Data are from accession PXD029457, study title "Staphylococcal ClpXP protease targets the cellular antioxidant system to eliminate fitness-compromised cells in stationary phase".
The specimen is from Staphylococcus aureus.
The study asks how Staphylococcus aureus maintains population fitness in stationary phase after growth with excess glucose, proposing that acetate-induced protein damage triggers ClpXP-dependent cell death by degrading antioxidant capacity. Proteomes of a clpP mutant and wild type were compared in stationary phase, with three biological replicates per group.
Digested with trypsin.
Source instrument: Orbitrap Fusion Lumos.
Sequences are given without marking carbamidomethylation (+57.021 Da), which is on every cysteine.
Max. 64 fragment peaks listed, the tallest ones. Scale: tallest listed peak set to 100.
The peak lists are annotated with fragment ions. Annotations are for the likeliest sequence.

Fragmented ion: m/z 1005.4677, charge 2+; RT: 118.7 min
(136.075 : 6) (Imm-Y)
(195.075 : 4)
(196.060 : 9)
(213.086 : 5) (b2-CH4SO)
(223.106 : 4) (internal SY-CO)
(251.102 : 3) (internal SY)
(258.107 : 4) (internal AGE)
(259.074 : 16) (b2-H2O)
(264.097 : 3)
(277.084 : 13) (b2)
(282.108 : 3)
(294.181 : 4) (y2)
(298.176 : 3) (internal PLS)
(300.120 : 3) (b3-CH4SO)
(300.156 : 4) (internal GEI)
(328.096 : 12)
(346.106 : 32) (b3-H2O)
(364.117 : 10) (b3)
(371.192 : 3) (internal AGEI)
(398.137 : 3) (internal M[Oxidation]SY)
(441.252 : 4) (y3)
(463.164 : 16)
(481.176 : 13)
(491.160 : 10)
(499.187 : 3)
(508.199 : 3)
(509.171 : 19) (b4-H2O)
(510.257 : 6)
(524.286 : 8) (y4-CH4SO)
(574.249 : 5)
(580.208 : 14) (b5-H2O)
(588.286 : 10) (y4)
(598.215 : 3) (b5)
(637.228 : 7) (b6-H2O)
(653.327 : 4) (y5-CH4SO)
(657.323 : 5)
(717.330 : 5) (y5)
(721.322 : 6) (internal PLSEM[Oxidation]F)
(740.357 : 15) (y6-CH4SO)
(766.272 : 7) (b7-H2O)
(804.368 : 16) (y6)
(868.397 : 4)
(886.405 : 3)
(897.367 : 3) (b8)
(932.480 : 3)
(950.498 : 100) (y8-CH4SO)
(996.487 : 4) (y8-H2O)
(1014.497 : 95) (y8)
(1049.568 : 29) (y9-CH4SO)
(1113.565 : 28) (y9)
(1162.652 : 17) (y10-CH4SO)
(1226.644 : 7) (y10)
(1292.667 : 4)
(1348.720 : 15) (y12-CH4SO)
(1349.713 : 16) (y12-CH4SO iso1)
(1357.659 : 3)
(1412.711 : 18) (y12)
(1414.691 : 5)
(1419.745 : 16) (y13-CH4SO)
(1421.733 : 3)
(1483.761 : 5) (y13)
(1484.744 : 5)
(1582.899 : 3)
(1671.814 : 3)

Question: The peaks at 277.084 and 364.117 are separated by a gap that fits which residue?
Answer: The peaks are 87.033 apart, matching serine (S) with residue mass 87.032.

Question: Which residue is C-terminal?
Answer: Residue: lysine (K).

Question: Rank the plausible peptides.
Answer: EM[Oxidation]SYAGEIVPLSEM[Oxidation]FFK (confident)

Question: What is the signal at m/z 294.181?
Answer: Peak m/z 294.181 -> y2: the last 2 residues (FK), charge 1+.

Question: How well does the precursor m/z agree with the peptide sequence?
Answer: m/z (calc) = 1005.4654; error = +2.3 ppm.